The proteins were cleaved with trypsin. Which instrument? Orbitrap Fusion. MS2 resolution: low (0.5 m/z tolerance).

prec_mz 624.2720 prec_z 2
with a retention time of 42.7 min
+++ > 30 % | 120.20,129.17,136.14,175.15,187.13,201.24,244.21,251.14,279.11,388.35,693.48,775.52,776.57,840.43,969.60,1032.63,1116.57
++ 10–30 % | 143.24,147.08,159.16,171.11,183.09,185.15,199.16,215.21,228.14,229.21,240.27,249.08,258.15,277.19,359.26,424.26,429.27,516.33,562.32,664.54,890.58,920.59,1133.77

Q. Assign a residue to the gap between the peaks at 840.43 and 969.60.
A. The peaks are 129.17 apart, matching glutamate (E) with residue mass 129.04.

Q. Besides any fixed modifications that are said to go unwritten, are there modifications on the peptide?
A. Yes, the peptide bears carbamidomethylation on C8.

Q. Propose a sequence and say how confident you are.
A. MFEFMNIC[+57.0215]R
Confidence: very high, 99%

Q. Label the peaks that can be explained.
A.
- y1, 175.15
- y4, 562.32
- y5, 693.48
- y6, 840.43
- y7, 969.60
- y8, 1116.57
- b2, 279.11
- a2, 251.14
- F immonium, 120.20